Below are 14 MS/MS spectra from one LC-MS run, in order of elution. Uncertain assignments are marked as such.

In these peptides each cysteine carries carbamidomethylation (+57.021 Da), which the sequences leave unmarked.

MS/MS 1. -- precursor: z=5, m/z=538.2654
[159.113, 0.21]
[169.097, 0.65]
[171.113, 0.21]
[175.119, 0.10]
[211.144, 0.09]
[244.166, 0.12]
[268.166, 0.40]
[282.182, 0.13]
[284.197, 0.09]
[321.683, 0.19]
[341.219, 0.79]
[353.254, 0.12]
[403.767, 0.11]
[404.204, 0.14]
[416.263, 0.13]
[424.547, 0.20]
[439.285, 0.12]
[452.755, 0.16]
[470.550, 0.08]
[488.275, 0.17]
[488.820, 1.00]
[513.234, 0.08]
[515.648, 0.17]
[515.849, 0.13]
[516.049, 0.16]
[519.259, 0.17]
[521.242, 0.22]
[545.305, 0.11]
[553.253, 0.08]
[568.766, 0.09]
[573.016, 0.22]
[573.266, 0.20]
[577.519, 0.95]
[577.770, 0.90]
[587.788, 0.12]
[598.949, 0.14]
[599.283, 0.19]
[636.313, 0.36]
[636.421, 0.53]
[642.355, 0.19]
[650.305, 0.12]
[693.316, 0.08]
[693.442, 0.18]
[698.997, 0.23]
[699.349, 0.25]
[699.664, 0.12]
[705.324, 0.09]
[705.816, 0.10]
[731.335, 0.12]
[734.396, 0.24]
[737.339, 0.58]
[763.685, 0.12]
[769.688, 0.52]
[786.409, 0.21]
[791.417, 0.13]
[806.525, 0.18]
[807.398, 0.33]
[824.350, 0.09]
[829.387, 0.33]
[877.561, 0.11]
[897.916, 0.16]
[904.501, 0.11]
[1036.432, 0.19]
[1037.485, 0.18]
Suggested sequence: IPAVPN[+0.9840]GTAAHGEAEPHGGHSGPELQR, very likely, 85%; alternatively anything else, long shot, 15%
Share of listed intensity explained: 34%
Fragment assignments:
175.119 → y1
416.263 → y3
545.305 → y4
642.355 → y5
321.683 → y5^2
786.409 → y7
519.259 → y10^2
587.788 → y11^2
636.313 → y12^2
424.547 → y12^3
829.387 → y16^2
553.253 → y16^3
897.916 → y17^2
598.949 → y17^3
698.997 → y21^3
737.339 → y22^3
769.688 → y23^3
515.648 → y26^5
211.144 → b2
282.182 → b3
268.166 → int. PAV
513.234 → int. PN[+0.9840]GTAA
515.849 → y26^5 13C
516.049 → y26^5 13C2
599.283 → y17^3 13C

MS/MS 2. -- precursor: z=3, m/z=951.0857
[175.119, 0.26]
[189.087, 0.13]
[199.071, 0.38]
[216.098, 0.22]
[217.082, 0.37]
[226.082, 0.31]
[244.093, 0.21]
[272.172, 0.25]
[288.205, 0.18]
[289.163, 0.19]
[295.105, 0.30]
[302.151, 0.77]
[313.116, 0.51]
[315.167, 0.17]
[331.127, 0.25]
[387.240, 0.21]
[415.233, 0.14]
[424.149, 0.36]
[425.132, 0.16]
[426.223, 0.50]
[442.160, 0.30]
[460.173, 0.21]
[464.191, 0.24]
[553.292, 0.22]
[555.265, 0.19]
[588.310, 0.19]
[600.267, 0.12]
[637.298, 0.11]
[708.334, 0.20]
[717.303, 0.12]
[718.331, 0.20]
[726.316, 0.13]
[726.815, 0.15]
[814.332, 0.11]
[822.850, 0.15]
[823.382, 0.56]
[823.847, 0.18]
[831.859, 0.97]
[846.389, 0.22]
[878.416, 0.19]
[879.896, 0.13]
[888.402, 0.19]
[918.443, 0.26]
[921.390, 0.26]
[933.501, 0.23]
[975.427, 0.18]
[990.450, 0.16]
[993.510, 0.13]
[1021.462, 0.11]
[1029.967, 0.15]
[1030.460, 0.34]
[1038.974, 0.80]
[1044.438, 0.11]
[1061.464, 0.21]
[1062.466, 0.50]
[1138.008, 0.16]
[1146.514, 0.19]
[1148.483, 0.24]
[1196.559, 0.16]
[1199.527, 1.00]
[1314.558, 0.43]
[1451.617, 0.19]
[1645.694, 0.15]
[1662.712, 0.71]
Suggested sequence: ENSEVNTPGFLPNHDHSEQYEHNR with an M+1 precursor, likely, 75%; alternatively ENSEVN[+0.9840]TPGFLPNHDHSEQYEHNR, long shot, 25%
The 1 Da shift has two readings: isotope or deamidation.
Fragment assignments for the first candidate:
175.119 → y1
289.163 → y2
426.223 → y3
555.265 → y4
718.331 → y5
846.389 → y6
975.427 → y7
1062.466 → y8
1199.527 → y9
600.267 → y9^2
1314.558 → y10
1451.617 → y11
726.316 → y11^2
1662.712 → y13
831.859 → y13^2
888.402 → y14^2
990.450 → y16^2
1038.974 → y17^2
1146.514 → y19^2
244.093 → b2
331.127 → b3
460.173 → b4
717.303 → y11-18^2
1645.694 → y13-17
822.850 → y13-18^2
879.896 → y14-17^2
1029.967 → y17-18^2
1030.460 → y17-17^2
1138.008 → y19-17^2
226.082 → b2-18
313.116 → b3-18
442.160 → b4-18
216.098 → a2
189.087 → int. SE-28
199.071 → int. SE-18
217.082 → int. SE
302.151 → int. PGF
315.167 → int. VNT
415.233 → int. PGFL
464.191 → int. PNHD
726.815 → y11^2 13C

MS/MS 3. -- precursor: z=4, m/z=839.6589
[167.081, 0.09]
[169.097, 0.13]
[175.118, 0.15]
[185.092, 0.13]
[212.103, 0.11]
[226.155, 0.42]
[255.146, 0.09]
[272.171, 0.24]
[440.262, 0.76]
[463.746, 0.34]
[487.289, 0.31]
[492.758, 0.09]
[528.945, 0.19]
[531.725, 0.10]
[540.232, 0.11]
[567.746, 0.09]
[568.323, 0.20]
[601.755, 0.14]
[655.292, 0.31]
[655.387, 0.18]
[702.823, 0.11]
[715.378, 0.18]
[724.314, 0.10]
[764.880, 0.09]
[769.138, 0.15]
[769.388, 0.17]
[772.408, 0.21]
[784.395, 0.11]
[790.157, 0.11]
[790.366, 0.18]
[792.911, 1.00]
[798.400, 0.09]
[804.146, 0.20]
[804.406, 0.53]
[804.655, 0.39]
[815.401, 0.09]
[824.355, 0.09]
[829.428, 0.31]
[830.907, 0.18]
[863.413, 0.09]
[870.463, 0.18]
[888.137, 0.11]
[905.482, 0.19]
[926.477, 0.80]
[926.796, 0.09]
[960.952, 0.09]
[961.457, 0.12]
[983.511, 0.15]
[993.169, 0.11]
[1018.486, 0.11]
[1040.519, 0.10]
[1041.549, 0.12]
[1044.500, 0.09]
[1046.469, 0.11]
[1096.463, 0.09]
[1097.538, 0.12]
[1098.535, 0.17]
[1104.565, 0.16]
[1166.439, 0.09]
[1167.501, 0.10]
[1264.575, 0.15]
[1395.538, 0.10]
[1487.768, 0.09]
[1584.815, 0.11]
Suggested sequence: T[+79.9663]TPAEN[+0.9840]GVNHTASLAPKPPSQAPHSQPAPGSVK with an M+1 precursor, likely, 70%; alternatively T[+79.9663]TPAENGVN[+0.9840]HTASLAPKPPSQAPHSQPAPGSVK with an M+1 precursor, long shot, 10%; alternatively TT[+79.9663]PAENGVNHTASLAPKPPSQAPHSQPAPGSVK with an M+2 precursor, long shot, 5%; alternatively anything else, long shot, 15%
Fragment assignments for the first candidate:
487.289 → y5
655.387 → y7
870.463 → y9
1104.565 → y11
1487.768 → y15
1584.815 → y16
792.911 → y16^2
528.945 → y16^3
905.482 → y18^2
784.395 → y16-17^2
185.092 → b2-98

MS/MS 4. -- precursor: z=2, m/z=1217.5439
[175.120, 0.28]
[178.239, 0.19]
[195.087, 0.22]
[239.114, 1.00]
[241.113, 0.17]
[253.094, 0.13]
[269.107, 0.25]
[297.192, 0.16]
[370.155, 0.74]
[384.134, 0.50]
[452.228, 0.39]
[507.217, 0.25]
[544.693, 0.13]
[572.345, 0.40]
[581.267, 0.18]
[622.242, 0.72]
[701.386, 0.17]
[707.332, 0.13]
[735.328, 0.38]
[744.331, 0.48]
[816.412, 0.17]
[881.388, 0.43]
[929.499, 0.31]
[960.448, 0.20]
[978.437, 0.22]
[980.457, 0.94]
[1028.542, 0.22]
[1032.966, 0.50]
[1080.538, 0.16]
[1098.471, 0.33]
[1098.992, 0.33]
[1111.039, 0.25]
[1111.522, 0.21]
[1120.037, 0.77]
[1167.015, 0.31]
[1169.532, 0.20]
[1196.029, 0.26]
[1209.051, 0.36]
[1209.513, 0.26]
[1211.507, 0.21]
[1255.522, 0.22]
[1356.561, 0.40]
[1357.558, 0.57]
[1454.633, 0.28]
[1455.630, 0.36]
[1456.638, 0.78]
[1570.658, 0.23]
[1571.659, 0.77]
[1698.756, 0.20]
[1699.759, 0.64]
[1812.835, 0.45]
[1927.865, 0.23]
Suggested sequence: THMHDLKDVTCDVHYENYR with an M+1 precursor, near certain, 99%
Share of listed intensity explained: 62%
Fragment assignments:
175.120 → y1
452.228 → y3
581.267 → y4
744.331 → y5
881.388 → y6
980.457 → y7
1255.522 → y9
1356.561 → y10
1455.630 → y11
1570.658 → y12
1698.756 → y13
239.114 → b2
370.155 → b3
507.217 → b4
622.242 → b5
735.328 → b6
978.437 → b8
960.448 → b8-18
707.332 → a6
241.113 → int. HM-28
253.094 → int. HD
269.107 → int. HM
384.134 → int. MHD
1357.558 → y10 13C
1456.638 → y11 13C
1571.659 → y12 13C
1699.759 → y13 13C

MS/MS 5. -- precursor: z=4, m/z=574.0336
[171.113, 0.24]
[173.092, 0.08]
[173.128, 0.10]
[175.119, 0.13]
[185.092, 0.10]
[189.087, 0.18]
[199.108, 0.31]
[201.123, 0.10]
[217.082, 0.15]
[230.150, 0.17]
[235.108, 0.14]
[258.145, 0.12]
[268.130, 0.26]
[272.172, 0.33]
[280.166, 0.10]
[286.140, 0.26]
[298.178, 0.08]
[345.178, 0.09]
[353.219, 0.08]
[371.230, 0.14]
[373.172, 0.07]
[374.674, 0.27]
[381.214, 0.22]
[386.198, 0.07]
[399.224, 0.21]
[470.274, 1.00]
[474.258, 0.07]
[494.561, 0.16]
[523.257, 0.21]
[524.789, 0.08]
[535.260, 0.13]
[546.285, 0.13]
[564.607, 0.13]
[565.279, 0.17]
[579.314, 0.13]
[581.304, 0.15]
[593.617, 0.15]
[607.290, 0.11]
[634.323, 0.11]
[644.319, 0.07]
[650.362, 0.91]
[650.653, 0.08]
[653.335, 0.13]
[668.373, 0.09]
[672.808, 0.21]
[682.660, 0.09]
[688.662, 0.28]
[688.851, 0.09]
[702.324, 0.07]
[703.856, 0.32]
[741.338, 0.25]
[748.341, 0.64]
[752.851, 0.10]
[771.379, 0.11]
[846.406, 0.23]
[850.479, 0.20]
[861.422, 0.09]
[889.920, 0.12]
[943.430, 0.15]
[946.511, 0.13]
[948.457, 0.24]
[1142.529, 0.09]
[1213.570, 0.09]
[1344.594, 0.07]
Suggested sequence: TKN[+0.9840]GLSPLHMAAQGDHVECVK, near certain, 98%
Share of listed intensity explained: 32%
Fragment assignments:
535.260 → y4
268.130 → y4^2
634.323 → y5
771.379 → y6
386.198 → y6^2
943.430 → y8
1142.529 → y10
1213.570 → y11
607.290 → y11^2
1344.594 → y12
672.808 → y12^2
741.338 → y13^2
494.561 → y13^3
846.406 → y15^2
564.607 → y15^3
889.920 → y16^2
593.617 → y16^3
688.662 → y19^3
230.150 → b2
345.178 → b3
173.092 → b3^2
258.145 → b5^2
280.166 → int. LSP-18
286.140 → int. N[+0.9840]GL
298.178 → int. LSP
373.172 → int. N[+0.9840]GLS

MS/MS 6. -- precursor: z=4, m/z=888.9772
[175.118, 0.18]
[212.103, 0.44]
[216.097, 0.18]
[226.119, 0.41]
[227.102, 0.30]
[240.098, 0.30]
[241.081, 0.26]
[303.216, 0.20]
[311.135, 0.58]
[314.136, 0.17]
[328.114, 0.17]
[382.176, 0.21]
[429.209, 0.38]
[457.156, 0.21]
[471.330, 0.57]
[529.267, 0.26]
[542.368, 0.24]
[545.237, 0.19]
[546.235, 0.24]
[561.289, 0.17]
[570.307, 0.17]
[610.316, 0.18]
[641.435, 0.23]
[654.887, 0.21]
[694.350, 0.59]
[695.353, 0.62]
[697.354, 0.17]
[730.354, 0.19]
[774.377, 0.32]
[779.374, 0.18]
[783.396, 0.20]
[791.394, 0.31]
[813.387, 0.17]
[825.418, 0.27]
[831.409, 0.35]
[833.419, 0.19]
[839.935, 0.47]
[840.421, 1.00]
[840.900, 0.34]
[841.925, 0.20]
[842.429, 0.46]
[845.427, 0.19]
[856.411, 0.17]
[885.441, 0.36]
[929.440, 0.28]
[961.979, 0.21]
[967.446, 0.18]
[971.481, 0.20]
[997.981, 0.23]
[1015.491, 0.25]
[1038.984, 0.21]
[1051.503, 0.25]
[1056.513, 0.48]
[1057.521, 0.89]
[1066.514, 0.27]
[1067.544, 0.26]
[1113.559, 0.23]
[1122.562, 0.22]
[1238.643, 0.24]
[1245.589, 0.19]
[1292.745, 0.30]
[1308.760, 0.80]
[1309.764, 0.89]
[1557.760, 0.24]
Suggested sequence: DKERPKPTDVASQETSSTATLPNNTLQVAPVKK with an M+2 precursor, very likely, 90%
Share of listed intensity explained: 34%
Fragment assignments:
471.330 → y4
542.368 → y5
641.435 → y6
1308.760 → y12
654.887 → y12^2
529.267 → b4
1067.544 → b9
791.394 → b14^2
841.925 → b15^2
885.441 → b16^2
226.119 → b2-18
227.102 → b2-17
610.316 → b11-18^2
833.419 → b15-17^2
1056.513 → b20-18^2
1113.559 → b21-17^2
314.136 → int. PTD
842.429 → b15^2 13C
1309.764 → y12 13C

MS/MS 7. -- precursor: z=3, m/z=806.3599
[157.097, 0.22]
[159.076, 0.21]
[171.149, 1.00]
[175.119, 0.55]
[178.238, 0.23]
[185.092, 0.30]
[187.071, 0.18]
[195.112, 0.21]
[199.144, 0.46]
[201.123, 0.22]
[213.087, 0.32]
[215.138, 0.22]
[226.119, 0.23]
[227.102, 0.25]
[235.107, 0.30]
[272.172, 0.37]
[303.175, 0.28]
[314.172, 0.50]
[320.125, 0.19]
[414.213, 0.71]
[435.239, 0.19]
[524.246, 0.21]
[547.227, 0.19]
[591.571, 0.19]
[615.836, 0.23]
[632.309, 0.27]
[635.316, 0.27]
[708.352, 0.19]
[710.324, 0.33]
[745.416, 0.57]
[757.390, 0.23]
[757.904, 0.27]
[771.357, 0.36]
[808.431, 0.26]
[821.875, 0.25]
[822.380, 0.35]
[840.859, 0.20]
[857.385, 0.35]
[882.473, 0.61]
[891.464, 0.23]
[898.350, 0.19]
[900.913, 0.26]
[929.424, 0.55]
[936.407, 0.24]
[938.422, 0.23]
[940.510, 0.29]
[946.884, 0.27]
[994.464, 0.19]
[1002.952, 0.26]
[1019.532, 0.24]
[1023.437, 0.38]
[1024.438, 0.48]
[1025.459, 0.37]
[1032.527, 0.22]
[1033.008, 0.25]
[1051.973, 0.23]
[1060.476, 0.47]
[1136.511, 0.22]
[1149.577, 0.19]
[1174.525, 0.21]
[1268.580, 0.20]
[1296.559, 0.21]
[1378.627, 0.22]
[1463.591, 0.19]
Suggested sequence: GEPDPERSSPPMLSADDAEYPR with an M+1 precursor, very likely, 90%
Share of listed intensity explained: 16%
Fragment assignments:
175.119 → y1
272.172 → y2
435.239 → y3
635.316 → y5
936.407 → y8
1023.437 → y9
1136.511 → y10
187.071 → b2
159.076 → a2
1024.438 → y9 13C

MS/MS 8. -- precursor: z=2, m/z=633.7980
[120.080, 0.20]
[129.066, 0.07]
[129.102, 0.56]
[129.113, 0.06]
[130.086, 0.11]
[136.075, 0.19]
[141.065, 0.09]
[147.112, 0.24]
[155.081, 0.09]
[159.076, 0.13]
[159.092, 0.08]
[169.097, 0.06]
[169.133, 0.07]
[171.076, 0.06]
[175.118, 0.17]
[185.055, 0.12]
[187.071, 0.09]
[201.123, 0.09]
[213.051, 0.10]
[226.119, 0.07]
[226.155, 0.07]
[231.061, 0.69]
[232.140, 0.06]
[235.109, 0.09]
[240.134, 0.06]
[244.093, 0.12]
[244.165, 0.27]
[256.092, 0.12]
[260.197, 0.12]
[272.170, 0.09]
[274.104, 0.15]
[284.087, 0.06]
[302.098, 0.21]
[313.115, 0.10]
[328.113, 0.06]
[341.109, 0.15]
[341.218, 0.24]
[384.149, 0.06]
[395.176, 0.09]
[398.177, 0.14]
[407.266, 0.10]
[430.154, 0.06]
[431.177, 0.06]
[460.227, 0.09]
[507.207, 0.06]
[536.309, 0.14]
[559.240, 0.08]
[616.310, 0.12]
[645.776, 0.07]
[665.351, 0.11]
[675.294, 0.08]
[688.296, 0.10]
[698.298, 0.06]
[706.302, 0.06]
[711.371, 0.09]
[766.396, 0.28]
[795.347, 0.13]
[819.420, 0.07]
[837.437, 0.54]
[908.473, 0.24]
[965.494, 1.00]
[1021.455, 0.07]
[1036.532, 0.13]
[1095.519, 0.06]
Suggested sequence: DN[+0.9840]AGAATEEFIK, very likely, 95%
Share of listed intensity explained: 62%
Fragment assignments:
147.112 → y1
260.197 → y2
407.266 → y3
536.309 → y4
665.351 → y5
766.396 → y6
837.437 → y7
908.473 → y8
965.494 → y9
1036.532 → y10
231.061 → b2
302.098 → b3
430.154 → b5
129.102 → y1-18
130.086 → y1-17
819.420 → y7-18
213.051 → b2-18
284.087 → b3-18
341.109 → b4-18
274.104 → a3
129.066 → int. AG
159.076 → int. N[+0.9840]A-28
187.071 → int. N[+0.9840]A
244.093 → int. N[+0.9840]AG
431.177 → int. ATEE
507.207 → int. TEEF
120.080 → immonium F

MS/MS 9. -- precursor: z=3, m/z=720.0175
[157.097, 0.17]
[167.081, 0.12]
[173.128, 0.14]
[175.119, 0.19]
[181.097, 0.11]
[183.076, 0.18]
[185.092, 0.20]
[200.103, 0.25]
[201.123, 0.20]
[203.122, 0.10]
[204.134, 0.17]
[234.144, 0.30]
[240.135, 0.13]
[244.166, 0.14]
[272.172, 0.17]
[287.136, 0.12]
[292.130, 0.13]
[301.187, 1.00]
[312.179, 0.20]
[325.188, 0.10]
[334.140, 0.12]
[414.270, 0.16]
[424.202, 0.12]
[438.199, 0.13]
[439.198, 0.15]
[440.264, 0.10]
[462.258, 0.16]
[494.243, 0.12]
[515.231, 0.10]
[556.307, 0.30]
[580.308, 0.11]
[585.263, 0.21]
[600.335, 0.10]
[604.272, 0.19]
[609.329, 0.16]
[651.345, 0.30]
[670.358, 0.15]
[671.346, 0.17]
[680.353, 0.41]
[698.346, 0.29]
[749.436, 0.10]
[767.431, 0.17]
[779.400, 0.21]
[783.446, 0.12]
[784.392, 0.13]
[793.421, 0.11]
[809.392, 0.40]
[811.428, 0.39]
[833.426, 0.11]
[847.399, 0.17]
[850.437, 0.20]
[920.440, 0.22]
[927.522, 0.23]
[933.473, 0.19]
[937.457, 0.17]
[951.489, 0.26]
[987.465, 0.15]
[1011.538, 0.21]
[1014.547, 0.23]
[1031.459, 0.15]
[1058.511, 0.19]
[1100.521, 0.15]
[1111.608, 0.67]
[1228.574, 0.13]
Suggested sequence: KQTIEN[+0.9840]SQGAYQEAFDISK, very likely, 85%; alternatively KQTIENSQ[+0.9840]GAYQEAFDISK, long shot, 10%
Localization is not certain.
Share of listed intensity explained: 27%
Fragment assignments for the first candidate:
234.144 → y2
462.258 → y4
609.329 → y5
680.353 → y6
809.392 → y7
937.457 → y8
1100.521 → y9
1228.574 → y11
600.335 → b5
987.465 → b9
494.243 → b9^2
1058.511 → b10
920.440 → y8-17
240.135 → b2-17
698.346 → b6-17
784.392 → b7-18
292.130 → int. GAY
334.140 → int. AFD

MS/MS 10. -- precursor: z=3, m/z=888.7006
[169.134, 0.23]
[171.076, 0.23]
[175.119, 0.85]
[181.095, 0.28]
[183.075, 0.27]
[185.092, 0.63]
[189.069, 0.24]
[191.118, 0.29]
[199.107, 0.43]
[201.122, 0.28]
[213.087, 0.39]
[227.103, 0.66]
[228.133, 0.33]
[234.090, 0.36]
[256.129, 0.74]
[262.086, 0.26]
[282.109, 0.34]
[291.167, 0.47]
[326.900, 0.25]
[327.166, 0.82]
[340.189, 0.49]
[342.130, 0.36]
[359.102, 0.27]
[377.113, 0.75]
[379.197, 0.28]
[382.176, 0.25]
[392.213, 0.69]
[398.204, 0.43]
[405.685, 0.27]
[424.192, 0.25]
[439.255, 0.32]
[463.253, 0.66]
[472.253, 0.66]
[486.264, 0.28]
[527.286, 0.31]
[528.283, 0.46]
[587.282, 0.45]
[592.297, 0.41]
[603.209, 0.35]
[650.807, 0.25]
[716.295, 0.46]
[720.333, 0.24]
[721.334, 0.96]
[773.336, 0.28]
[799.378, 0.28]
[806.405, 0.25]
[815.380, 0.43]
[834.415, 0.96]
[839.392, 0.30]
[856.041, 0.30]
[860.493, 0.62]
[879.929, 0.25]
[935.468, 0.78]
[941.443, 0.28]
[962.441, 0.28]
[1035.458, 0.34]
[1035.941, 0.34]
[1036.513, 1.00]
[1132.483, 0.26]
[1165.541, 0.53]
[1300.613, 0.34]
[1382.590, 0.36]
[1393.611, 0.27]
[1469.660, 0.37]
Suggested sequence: CTDPELVS[+79.9663]PDSGCETTLEEATGSK with an M+1 precursor, very likely, 95%
Share of listed intensity explained: 40%
Fragment assignments:
291.167 → y3
392.213 → y4
463.253 → y5
592.297 → y6
721.334 → y7
834.415 → y8
935.468 → y9
1036.513 → y10
1165.541 → y11
1382.590 → y13
1469.660 → y14
262.086 → b2
377.113 → b3
603.209 → b5
716.295 → b6
359.102 → b3-18
234.090 → a2
340.189 → int. PEL
342.130 → int. DPE
439.255 → int. PELV

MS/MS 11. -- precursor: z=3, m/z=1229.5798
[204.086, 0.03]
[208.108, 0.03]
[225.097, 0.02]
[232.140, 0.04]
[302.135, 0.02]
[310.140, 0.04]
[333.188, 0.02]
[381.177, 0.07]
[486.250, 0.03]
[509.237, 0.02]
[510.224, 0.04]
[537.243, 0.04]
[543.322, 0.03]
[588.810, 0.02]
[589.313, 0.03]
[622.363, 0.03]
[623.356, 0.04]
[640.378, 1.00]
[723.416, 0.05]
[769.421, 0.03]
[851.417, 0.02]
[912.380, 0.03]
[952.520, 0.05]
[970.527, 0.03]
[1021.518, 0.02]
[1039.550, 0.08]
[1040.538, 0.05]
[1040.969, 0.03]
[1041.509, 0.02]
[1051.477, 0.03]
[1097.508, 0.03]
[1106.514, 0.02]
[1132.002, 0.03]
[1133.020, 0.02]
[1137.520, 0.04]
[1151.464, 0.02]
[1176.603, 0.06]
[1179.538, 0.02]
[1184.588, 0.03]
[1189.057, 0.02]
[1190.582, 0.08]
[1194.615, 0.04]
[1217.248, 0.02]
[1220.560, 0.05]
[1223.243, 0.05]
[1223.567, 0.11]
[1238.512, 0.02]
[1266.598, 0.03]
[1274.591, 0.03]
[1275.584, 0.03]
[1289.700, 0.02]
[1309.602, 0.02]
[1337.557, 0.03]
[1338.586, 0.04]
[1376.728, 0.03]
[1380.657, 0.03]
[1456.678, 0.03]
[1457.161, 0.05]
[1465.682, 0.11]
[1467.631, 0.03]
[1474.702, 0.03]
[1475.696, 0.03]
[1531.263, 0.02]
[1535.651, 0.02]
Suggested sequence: QPTAEGSGSDTHSVESLTAQNLSLHSGTAT[+79.9663]PPLTGR with an M+2 precursor, likely, 75%; alternatively QPTAEGSGSDTHSVESLTAQNLSLHS[+79.9663]GTATPPLTGR with an M+2 precursor, long shot, 10%; alternatively anything else, long shot, 15%
Localization is not certain.
Fragment assignments for the first candidate:
232.140 → y2
333.188 → y3
543.322 → y5
640.378 → y6
1137.520 → y11
1274.591 → y12
1474.702 → y14
851.417 → y16^2
622.363 → y6-18
623.356 → y6-17
723.416 → y7-98
952.520 → y10-98
1039.550 → y11-98
1176.603 → y12-98
588.810 → y12-98^2
1289.700 → y13-98
1376.728 → y14-98
1456.678 → y14-18
208.108 → b2-18
310.140 → b3-17
381.177 → b4-17
509.237 → b5-18
510.224 → b5-17
912.380 → b10-18
1151.464 → b12-17
1337.557 → b14-17
1097.508 → b22-17^2
1309.602 → b26-17^2
1223.243 → p-17^3
225.097 → int. HS
302.135 → int. TAE
589.313 → y12-98^2 13C
1223.567 → p-17^3 13C
1275.584 → y12 13C
1475.696 → y14 13C

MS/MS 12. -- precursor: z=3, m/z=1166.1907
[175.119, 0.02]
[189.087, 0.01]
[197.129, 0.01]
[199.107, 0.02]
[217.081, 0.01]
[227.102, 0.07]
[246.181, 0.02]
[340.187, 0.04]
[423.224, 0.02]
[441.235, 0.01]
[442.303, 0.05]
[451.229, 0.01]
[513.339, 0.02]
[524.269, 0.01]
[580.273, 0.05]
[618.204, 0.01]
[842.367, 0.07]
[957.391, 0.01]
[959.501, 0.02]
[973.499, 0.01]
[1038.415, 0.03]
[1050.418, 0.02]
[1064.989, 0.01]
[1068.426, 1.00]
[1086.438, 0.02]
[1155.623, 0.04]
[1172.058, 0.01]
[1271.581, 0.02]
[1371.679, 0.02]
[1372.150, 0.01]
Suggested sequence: SEPELTTVAEVDES[+79.9663]N[+0.9840]GEEKSEPVSETEAPVVK, likely, 80%; alternatively anything else, long shot, 20%
Fragment assignments:
246.181 → y2
442.303 → y4
513.339 → y5
959.501 → y9
1155.623 → y11
217.081 → b2
189.087 → a2

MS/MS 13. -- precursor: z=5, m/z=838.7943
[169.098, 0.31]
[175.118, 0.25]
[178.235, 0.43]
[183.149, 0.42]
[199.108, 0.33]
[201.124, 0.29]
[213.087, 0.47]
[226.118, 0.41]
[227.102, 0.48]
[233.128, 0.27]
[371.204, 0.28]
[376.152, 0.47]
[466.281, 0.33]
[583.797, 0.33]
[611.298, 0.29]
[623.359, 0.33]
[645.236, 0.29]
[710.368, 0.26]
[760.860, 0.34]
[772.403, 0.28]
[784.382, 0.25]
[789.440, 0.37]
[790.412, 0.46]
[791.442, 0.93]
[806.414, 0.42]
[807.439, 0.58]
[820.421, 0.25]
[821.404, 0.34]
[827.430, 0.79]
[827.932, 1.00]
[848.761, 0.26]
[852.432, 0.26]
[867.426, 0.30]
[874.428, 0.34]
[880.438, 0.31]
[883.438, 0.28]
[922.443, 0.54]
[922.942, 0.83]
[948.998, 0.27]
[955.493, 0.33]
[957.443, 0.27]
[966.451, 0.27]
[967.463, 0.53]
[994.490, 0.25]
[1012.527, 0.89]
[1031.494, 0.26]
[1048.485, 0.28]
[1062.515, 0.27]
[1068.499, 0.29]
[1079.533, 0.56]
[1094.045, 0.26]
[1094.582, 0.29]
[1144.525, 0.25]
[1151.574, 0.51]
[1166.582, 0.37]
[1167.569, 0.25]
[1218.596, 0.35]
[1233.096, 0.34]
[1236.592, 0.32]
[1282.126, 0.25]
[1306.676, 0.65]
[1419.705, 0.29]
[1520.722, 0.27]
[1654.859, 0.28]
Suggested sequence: APMPLLPS[+79.9663]PPPPEPESSEDPISPPEPQDLSSSICKEEK with an M+1 precursor, long shot, 20%; alternatively APMPLLPSPPPPEPES[+79.9663]SEDPISPPEPQDLSSSICKEEK with an M+1 precursor, long shot, 15%; alternatively APMPLLPSPPPPEPESSEDPIS[+79.9663]PPEPQDLSSSICKEEK with an M+1 precursor, long shot, 15%; alternatively APMPLLPSPPPPEPESS[+79.9663]EDPISPPEPQDLSSSICKEEK with an M+1 precursor, long shot, 10%; alternatively anything else, toss-up, 40%
Localization is not certain.
Fragment assignments for the first candidate:
806.414 → y6
1520.722 → y13
760.860 → y13^2
922.443 → y16^2
1236.592 → y22^2
169.098 → b2
623.359 → b6
957.443 → y17-17^2
1062.515 → y19-17^2
789.440 → b8-98
966.451 → b9-18
1306.676 → b13-98
922.942 → y16^2 13C

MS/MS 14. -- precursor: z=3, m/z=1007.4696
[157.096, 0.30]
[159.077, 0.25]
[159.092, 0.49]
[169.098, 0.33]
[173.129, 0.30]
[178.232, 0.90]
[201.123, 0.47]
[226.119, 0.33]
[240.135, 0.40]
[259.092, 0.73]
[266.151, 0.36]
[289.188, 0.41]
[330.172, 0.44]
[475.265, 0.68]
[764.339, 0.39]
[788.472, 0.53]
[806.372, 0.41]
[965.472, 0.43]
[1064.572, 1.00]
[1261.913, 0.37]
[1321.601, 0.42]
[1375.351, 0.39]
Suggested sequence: VGAGS[+79.9663]QTVETGSETEEEAIFESLIWAAK with an M+1 precursor, long shot, 20%; alternatively VGAGSQT[+79.9663]VETGSETEEEAIFESLIWAAK with an M+1 precursor, long shot, 15%; alternatively VGAGSQTVETGS[+79.9663]ETEEEAIFESLIWAAK with an M+1 precursor, long shot, 10%; alternatively VGAGSQTVET[+79.9663]GSETEEEAIFESLIWAAK with an M+1 precursor, long shot, 10%; alternatively anything else, toss-up, 45%
Localization is not certain.
Fragment assignments for the first candidate:
289.188 → y3
475.265 → y4
788.472 → y7
1064.572 → y9
157.096 → b2
201.123 → y2-17
159.092 → immonium W

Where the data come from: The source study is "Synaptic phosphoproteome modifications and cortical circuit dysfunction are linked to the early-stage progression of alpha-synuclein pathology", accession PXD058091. Origin (species): Mus musculus. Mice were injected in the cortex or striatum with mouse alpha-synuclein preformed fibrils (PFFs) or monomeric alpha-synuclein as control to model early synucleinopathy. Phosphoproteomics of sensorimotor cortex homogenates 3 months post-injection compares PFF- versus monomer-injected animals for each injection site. Sample details: strain: C57; material: sensorimotor cortex homogenate; treatment: alpha-synuclein preformed fibrils; time: 3 months post-injection; extract: phosphopeptide enrichment (PolyMAC). Digested with trypsin. MS2 spectra: HCD, acquired on Orbitrap Fusion Lumos.